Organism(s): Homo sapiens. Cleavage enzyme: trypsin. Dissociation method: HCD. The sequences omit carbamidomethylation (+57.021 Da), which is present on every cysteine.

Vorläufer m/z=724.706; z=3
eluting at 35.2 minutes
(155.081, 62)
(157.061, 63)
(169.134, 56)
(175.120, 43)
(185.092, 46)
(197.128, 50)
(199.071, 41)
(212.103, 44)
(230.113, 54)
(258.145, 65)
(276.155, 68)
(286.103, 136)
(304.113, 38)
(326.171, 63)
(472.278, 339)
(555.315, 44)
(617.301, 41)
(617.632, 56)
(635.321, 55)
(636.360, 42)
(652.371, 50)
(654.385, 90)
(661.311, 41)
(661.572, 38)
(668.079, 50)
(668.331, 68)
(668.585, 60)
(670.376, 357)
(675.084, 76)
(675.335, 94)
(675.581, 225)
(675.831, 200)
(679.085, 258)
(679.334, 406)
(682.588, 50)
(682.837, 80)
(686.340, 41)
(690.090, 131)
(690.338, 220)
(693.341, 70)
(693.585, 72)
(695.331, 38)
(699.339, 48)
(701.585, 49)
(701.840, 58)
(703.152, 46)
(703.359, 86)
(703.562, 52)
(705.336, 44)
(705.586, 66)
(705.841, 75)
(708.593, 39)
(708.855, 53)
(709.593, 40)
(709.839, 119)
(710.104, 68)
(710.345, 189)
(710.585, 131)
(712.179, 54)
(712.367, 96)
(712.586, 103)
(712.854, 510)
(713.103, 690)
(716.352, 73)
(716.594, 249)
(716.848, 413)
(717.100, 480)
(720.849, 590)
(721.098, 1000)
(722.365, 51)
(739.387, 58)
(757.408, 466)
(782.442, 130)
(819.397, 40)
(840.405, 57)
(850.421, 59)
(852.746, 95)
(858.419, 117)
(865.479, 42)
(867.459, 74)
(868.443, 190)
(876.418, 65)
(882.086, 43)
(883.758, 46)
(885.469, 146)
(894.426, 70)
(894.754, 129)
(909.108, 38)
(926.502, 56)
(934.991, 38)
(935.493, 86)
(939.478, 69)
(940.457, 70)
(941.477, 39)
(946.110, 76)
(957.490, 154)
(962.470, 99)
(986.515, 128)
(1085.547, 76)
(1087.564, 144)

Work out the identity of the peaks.
157.061 b2-H2O, 258.145 y2-H2O, 276.155 y2, 286.103 b3-H2O, 304.113 b3, 326.171 int EPV, 472.278 y4, 555.315 y5-H2O, 635.321 b12-H2O²⁺, 652.371 y6-H2O, 654.385 int PVKETV, 670.376 y6, 757.408 y7, 840.405 b8-H2O, 858.419 b8, 867.459 y8-H2O, 868.443 y8-NH3, 885.469 y8, 939.478 b9-H2O, 940.457 b9-NH3, 957.490 b9, 986.515 y9, 1085.547 b10, 1087.564 y10

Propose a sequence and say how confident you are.
SSEPVKETVQTTQSPTPVEK, 0.99

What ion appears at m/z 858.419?
You are looking at b8 at m/z 858.419, which corresponds to the first 8 residues (SSEPVKET), charge 1+.

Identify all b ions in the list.
b3, b8, b9 and b10.